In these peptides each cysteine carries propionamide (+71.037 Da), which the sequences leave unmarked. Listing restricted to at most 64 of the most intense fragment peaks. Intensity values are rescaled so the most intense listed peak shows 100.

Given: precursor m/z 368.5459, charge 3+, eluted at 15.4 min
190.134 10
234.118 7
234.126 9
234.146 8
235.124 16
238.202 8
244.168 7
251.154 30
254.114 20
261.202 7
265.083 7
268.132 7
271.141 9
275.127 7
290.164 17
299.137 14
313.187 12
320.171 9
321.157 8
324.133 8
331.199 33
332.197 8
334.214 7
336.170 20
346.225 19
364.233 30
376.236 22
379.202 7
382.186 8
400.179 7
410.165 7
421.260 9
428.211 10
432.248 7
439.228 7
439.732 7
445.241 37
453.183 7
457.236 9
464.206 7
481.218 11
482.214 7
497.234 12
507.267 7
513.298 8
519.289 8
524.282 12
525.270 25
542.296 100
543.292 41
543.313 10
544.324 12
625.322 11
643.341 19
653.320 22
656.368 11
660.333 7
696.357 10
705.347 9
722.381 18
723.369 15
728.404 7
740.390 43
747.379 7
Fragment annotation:
244.168 y2 +PK
331.199 y3 +S
445.241 y4 +N
542.296 y5 +P
643.341 y6 +T
740.390 y7 +P
439.228 y8^2+ +H
364.233 b3 +ILH
313.187 y3-18
428.211 y4-17
524.282 y5-18
525.270 y5-17
625.322 y6-18
722.381 y7-18
723.369 y7-17
346.225 b3-18
544.324 b5-18
299.137 int(PNS)
497.234 int(PTPNS)
439.732 y8^2+ 13C
Rank 1: ILHPTPNSPK
Est. probability: 0.99
Next best: none
PTMs: none | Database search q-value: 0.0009 | From protein: Calcium-dependent secretion activator 1 (CADPS, Q9ULU8) | Protein's organism: Homo sapiens | Precursor neutral mass: 1102.616 Da | Termini: one end was not made by the enzyme | Stretches of unproven order: P9-K10

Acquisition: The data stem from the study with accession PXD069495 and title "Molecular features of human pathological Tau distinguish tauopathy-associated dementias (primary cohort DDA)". The analysed material came from Homo sapiens. Proteolysis: trypsin. Mass spectrometer: timsTOF Pro.